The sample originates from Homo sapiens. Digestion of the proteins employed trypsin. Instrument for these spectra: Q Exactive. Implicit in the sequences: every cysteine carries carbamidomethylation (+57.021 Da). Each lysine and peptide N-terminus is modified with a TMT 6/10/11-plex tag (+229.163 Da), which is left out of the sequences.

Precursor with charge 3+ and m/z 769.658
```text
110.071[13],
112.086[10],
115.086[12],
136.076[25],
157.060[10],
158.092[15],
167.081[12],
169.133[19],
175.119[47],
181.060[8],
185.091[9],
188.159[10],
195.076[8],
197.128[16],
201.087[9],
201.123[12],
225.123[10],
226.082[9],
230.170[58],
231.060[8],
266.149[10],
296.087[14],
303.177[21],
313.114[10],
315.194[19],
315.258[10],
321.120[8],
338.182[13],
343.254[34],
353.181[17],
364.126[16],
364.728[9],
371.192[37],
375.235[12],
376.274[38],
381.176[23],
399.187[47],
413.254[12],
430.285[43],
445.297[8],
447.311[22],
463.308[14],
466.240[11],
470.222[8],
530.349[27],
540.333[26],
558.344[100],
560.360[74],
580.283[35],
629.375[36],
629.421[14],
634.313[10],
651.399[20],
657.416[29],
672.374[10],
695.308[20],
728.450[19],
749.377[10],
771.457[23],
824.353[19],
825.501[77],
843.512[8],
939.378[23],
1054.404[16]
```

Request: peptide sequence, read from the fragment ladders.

A neutral mass of 2305.952 Da follows from the precursor at m/z 769.658 with charge 3+.

Reading the y ions from the C-terminus, with water plus a proton (19.018) as the start:
y1 175.119: +156.101 = R
y? 303.177: +128.058 = possibly Q, or A + G (order not shown)
y? 466.240: +163.063 = Y
y? 580.283: +114.043 = N
y? 695.308: +115.025 = D
y? 824.353: +129.045 = E
y? 939.378: +115.025 = D
y? 1054.404: +115.026 = D
Subtract the last y ion from the whole peptide (MH+): 1252.56 = a gap, left open

Beginning at a proton (1.007), read the b ions from the N-terminus:
b1 343.254: +342.247 = L/I with the terminal +229.16
b2 430.285: +87.031 = S
b3 558.344: +128.059 = Q
b4 657.416: +99.072 = V
b5 771.457: +114.041 = N

From b 771.457, y 1054.404 and the neutral mass: 482.11 = a gap, left open

From these steps alone: LSQVN[482.11]DDEDNY[128.058]R. I and L are not distinguished.

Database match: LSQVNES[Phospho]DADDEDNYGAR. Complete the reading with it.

482.11 = ES[Phospho]DA (calculated 482.105)
128.058 = GA (calculated 128.059)
The whole peptide comes to 2305.954 Da, against 2305.952 measured.

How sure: 99%
Assigned peaks: 112.086 (Imm-R-NH3) | 136.076 (Imm-Y) | 158.092 (y1-NH3) | 175.119 (y1) | 230.170 (whole tag) | 303.177 (y3) | 315.258 (a1) | 343.254 (b1) | 430.285 (b2) | 466.240 (y4) | 530.349 (a3) | 540.333 (b3-H2O) | 558.344 (b3) | 580.283 (y5) | 629.421 (a4) | 657.416 (b4) | 695.308 (y6) | 771.457 (b5) | 824.353 (y7) | 939.378 (y8) | 1054.404 (y9)